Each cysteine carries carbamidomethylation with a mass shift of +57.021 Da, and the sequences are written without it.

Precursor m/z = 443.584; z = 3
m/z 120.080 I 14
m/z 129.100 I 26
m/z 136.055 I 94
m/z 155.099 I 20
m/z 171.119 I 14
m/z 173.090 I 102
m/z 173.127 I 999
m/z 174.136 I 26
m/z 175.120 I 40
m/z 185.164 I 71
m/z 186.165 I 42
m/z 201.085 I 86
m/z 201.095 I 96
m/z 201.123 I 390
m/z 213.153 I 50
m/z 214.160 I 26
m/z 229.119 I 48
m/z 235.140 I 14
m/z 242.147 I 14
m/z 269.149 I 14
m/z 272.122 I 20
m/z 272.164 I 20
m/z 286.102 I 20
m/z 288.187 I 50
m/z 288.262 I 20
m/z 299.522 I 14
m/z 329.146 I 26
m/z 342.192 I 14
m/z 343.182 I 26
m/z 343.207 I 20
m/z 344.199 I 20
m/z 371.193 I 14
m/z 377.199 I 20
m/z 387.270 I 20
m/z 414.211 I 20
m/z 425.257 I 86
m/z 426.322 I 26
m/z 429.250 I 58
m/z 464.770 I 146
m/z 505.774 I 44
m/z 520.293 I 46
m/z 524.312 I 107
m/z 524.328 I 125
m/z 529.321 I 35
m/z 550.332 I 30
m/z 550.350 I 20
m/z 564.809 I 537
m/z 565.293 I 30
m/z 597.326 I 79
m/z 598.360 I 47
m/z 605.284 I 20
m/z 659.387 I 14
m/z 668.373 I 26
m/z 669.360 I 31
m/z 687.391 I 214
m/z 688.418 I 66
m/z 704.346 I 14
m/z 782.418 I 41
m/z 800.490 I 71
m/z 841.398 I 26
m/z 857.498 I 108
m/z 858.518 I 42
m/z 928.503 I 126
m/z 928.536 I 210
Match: TVAEAGLYVHLR (99%)
Elemental formula: C60H97N17O17; Explained intensity: 66%; Backbone bonds with an ion: 8 of 11; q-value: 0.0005; Precursor neutral mass: 1327.730 Da; Residues the ladder does not order: T1-V2, G6-L7, H10-L11
Peaks accounted for: 173.09 (AE-CO internal), 173.13 (a2), 175.12 (y1), 201.09 (AE internal), 201.12 (b2), 242.15 (AGL internal), 272.12 (AEA internal), 272.16 (b3), 329.15 (AEAG internal), 344.20 (y5 2+), 371.19 (VAEA internal), 425.26 (y3), 429.25 (y7 2+), 464.77 (y8 2+), 520.29 (y9-H2O 2+), 524.33 (y4), 564.81 (y10 2+), 687.39 (y5), 857.50 (y7), 928.54 (y8)

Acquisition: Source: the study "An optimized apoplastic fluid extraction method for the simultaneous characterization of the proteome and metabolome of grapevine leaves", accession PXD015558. The origin of the sample is Vitis vinifera. Sample details: material: leaf apoplastic fluid; extract: apoplastic proteins, methanol/ammonium acetate precipitated, in-gel trypsin digest. Peptides were produced with trypsin as the protease. Run on TripleTOF 6600.